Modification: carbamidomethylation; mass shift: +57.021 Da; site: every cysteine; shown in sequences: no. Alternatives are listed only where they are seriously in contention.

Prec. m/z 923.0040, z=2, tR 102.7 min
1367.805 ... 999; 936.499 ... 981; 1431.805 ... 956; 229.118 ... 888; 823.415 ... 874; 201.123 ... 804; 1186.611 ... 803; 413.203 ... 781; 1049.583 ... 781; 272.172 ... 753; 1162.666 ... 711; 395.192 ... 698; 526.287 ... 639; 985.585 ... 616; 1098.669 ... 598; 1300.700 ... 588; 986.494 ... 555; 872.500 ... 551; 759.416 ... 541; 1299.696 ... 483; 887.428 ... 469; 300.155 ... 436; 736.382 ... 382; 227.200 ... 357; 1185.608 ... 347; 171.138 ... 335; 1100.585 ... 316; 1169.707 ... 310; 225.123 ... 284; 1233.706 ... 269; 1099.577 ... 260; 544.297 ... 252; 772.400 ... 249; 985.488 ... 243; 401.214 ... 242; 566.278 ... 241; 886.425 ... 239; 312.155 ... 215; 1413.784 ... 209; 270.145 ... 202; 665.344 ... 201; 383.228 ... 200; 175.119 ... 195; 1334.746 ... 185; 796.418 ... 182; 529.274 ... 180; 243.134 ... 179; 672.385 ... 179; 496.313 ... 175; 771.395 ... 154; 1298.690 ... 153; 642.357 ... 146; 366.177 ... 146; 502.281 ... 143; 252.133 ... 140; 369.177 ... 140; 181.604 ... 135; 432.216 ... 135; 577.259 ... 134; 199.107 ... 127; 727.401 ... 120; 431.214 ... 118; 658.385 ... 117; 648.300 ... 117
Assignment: DLANPTALLLSAVMM(ox)LR
Probability: 55%
Not ruled out: DLANPTALLLSAVM(ox)MLR (prob. 45%)
From protein: Probable isocitrate dehydrogenase [NAD] subunit alpha, mitochondrial (Idh3a, Q9VWH4) | Position in protein: 315-331 | Species: Drosophila melanogaster | Measured neutral mass: 1843.993 Da
Ion assignments for the first candidate:
175.119,y1+
201.123,a2+
229.118,b2+
252.133,int. PTA-H2O
270.145,int. PTA
300.155,b3+
383.228,int. PTAL
496.313,int. PTALL
502.281,y4-CH4SO+
566.278,y4+
665.344,y5+
672.385,y6-CH4SO+
736.382,y6+
759.416,y7-CH4SO+
796.418,b8+
823.415,y7+
872.500,y8-CH4SO+
936.499,y8+
985.585,y9-CH4SO+
1049.583,y9+
1098.669,y10-CH4SO+
1162.666,y10+
1169.707,y11-CH4SO+
1233.706,y11+
1334.746,y12+
1367.805,y13-CH4SO+
1413.784,y13-H2O+
1431.805,y13+

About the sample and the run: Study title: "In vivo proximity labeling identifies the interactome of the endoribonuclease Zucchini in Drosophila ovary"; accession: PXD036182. Organism: Drosophila melanogaster. The sample: material: ovary; genotype: transgenic Zucchini-TurboID; treatment: bait: Zucchini-TurboID; extract: streptavidin-enriched biotinylated peptides. Peptides were generated by digestion with trypsin. Run on Orbitrap Eclipse, fragmented with HCD.